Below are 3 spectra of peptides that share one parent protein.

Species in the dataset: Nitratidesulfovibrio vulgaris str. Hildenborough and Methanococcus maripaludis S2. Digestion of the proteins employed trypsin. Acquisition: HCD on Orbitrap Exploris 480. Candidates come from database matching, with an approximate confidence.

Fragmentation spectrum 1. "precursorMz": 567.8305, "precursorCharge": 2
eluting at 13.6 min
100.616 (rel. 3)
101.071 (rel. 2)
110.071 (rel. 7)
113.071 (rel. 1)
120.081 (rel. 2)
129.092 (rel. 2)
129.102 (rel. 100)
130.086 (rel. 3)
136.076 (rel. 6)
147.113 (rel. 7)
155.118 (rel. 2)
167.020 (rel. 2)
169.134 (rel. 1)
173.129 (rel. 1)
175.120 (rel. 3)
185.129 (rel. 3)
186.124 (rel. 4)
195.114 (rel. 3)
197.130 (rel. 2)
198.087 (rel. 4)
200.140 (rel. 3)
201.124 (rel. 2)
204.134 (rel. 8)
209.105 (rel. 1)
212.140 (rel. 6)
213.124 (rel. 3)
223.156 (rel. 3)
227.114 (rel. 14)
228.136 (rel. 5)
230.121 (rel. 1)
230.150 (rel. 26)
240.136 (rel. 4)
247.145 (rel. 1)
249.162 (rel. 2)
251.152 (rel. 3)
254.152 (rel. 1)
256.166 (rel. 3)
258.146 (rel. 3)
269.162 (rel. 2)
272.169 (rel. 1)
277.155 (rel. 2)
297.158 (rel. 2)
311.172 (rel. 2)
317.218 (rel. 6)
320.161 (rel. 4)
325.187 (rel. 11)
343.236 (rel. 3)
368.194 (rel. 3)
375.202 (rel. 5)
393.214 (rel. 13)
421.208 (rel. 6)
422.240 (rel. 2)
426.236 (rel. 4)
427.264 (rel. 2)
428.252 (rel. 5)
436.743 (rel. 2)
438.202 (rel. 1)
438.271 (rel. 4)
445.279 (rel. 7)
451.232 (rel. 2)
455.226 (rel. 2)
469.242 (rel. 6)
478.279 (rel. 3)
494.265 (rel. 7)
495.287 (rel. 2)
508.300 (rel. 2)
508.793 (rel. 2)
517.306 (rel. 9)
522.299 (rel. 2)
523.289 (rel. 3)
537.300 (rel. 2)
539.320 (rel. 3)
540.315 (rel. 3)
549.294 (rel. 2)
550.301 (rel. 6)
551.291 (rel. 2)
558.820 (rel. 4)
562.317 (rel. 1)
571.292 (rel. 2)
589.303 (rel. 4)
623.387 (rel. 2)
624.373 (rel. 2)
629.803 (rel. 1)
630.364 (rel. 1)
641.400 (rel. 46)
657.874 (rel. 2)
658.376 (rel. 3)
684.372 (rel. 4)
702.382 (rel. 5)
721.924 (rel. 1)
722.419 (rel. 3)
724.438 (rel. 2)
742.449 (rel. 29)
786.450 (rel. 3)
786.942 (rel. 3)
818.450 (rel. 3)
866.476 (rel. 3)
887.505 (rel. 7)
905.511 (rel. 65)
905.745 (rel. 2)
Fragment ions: y1 at 147.113; y2 at 204.134; y3 at 317.218; y4 at 445.279; y6 at 641.400; y7 at 742.449; y8 at 905.511; y9^2+ at 517.306; b2 at 230.150; b3 at 393.214; b4 at 494.265; b7 at 818.450; y1-H2O at 129.102; y1-NH3 at 130.086; y2-H2O at 186.124; y4-H2O at 427.264; y4-NH3 at 428.252; y6-NH3 at 624.373; y7-H2O at 724.438; y8-H2O at 887.505; y9-H2O^2+ at 508.300; y9-NH3^2+ at 508.793; b2-H2O at 212.140; b2-NH3 at 213.124; b3-H2O at 375.202; precursor-H2O^2+ at 558.820; int(PV-CO) at 169.134; int(PV) at 197.130; int(VQ-CO) at 200.140; int(VQ) at 228.136; int(PVQ) at 325.187; int(TPVQ) at 426.236; int(PVQI) at 438.271; Q immonium at 101.071; Y immonium at 136.076
Putative peptide: TKYTPVQIGK
Chance of being right: 0.99

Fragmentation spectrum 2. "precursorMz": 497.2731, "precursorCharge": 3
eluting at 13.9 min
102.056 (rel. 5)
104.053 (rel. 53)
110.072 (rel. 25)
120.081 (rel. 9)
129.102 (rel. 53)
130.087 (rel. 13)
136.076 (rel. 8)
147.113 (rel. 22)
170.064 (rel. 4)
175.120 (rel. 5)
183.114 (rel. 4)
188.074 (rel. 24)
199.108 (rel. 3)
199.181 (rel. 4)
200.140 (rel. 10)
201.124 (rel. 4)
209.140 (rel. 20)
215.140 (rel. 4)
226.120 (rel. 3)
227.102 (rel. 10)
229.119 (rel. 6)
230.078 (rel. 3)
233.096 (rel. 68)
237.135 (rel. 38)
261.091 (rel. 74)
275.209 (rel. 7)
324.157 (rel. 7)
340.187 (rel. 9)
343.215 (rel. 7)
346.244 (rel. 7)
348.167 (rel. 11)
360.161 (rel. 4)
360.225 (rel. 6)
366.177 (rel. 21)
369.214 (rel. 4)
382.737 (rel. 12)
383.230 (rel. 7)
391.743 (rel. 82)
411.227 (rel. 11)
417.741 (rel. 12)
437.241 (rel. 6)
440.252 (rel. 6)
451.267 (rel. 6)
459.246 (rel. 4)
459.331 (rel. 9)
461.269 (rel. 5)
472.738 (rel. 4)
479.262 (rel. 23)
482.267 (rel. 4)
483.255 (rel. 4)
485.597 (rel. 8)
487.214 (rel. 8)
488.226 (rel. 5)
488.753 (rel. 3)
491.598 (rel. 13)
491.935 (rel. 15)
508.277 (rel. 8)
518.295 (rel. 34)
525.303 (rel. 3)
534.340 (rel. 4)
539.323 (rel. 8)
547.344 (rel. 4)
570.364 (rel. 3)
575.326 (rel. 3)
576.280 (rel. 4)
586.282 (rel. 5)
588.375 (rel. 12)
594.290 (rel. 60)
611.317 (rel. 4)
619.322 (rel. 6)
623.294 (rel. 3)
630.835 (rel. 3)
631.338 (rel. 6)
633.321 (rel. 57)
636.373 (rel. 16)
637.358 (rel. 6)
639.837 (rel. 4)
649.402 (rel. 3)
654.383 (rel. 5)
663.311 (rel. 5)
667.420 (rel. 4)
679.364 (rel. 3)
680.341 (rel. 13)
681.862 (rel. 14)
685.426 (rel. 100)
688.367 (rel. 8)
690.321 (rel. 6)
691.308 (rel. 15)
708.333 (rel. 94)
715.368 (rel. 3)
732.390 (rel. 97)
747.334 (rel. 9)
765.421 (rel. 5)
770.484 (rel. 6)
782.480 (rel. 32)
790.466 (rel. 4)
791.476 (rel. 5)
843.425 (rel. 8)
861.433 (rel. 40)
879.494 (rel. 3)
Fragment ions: y1 at 147.113; y2 at 275.209; y3 at 346.244; y4 at 459.331; y5 at 588.375; y6 at 685.426; y6^2+ at 343.215; y7 at 782.480; y7^2+ at 391.743; b2 at 237.135; b3 at 366.177; b4 at 479.262; b5 at 594.290; b6 at 708.333; y1-H2O at 129.102; y1-NH3 at 130.087; y5-H2O at 570.364; y6-H2O at 667.420; y7-H2O^2+ at 382.737; y7-NH3^2+ at 383.230; y8-NH3 at 879.494; y8-NH3^2+ at 440.252; b3-H2O at 348.167; b5-H2O at 576.280; b6-H2O at 690.321; b6-NH3 at 691.308; a2 at 209.140; a4 at 451.267; a6 at 680.341; precursor-NH3^3+ at 491.598; int(PE-CO) at 199.108; int(AK) at 200.140; int(VE-CO) at 201.124; int(PE) at 227.102; int(VE) at 229.119; int(DN) at 230.078; int(PPE) at 324.157; int(PEI) at 340.187; int(PEIA) at 411.227; int(PPEI) at 437.241; int(PPEIA) at 508.277; int(PEIAK) at 539.323; int(PPEIAK) at 636.373; E immonium at 102.056; H immonium at 110.072; precursor-NH3^3+ M+1 at 491.935
Putative peptide: HVELDNPPEIAKK
Chance of being right: 0.99
Further peaks fit a co-eluting peptide: MEVDGTNVK (2+), giving b2 at 261.091; b3 at 360.161; y3 at 360.225; y5 at 518.295; y6 at 633.321; y7 at 732.390; y8 at 861.433

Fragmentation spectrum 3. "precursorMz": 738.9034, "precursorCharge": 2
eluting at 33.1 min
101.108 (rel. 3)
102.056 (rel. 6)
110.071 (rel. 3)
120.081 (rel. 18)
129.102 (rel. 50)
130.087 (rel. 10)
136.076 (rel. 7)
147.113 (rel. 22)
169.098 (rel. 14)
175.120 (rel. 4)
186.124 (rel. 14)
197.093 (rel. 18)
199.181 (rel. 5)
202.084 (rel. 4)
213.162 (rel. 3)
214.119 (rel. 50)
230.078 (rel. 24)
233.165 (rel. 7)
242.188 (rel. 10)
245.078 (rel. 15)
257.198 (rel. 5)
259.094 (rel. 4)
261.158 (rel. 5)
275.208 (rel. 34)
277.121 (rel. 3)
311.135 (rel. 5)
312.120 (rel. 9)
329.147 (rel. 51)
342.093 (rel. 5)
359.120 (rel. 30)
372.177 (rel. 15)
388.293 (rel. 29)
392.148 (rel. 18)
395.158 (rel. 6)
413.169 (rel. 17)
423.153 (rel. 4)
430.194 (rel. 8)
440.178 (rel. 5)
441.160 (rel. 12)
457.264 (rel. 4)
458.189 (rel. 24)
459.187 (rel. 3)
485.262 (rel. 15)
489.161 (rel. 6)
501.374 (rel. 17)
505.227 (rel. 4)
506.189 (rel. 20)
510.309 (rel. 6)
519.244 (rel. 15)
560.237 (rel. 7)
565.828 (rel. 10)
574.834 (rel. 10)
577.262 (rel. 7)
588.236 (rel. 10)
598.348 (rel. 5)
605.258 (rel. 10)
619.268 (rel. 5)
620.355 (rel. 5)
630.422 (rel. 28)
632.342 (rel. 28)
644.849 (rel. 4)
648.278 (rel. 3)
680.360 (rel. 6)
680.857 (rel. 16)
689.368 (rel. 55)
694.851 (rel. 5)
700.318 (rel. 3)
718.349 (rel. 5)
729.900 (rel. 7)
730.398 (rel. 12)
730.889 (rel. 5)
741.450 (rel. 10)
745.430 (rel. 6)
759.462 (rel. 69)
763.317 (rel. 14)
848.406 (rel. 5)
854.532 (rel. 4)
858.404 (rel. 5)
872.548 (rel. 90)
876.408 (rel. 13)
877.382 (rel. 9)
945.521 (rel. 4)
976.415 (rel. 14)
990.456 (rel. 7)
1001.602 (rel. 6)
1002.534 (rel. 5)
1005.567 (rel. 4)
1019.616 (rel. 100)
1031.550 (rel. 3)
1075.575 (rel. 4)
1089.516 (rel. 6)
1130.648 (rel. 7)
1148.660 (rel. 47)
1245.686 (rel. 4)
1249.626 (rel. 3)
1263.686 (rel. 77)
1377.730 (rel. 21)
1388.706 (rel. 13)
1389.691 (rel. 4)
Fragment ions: y1 at 147.113; y2 at 275.208; y3 at 388.293; y4 at 501.374; y5 at 630.422; y6 at 759.462; y7 at 872.548; y8 at 1019.616; y8^2+ at 510.309; y9 at 1148.660; y9^2+ at 574.834; y10 at 1263.686; y10^2+ at 632.342; y11 at 1377.730; y11^2+ at 689.368; b2 at 214.119; b3 at 329.147; b4 at 458.189; b5 at 605.258; b6 at 718.349; b9 at 1089.516; y1-H2O at 129.102; y1-NH3 at 130.087; y2-H2O at 257.198; y6-H2O at 741.450; y7-H2O at 854.532; y8-H2O at 1001.602; y9-H2O at 1130.648; y9-H2O^2+ at 565.828; y10-H2O at 1245.686; y11-H2O^2+ at 680.360; y11-NH3^2+ at 680.857; b2-NH3 at 197.093; b3-H2O at 311.135; b3-NH3 at 312.120; b4-H2O at 440.178; b4-NH3 at 441.160; b5-NH3 at 588.236; a2 at 186.124; a4 at 430.194; a5 at 577.262; precursor-H2O^2+ at 729.900; int(ND-CO) at 202.084; int(ND) at 230.078; int(FI-CO) at 233.165; int(IK) at 242.188; int(DE) at 245.078; int(EE) at 259.094; int(FI) at 261.158; int(EF) at 277.121; int(NDE) at 359.120; int(IEE) at 372.177; int(DEF) at 392.148; int(IEEI) at 485.262; int(DEFI) at 505.227; int(NDEF) at 506.189; int(EFIE) at 519.244; K immonium at 101.108; E immonium at 102.056; F immonium at 120.081
Putative peptide: VNDEFIEEIIKK
Chance of being right: 0.99

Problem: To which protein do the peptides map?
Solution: 1-(5-phosphoribosyl)-5-[(5-phosphoribosylamino)methylideneamino] imidazole-4-carboxamide isomerase (hisA, P62357, Methanococcus maripaludis).

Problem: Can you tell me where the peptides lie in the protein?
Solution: HVELDNPPEIAKK (26-38), VNDEFIEEIIKK (61-72), TKYTPVQIGK (145-154).

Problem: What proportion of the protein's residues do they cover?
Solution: Of the 241 residues in the protein, the peptides cover 35, or 15%.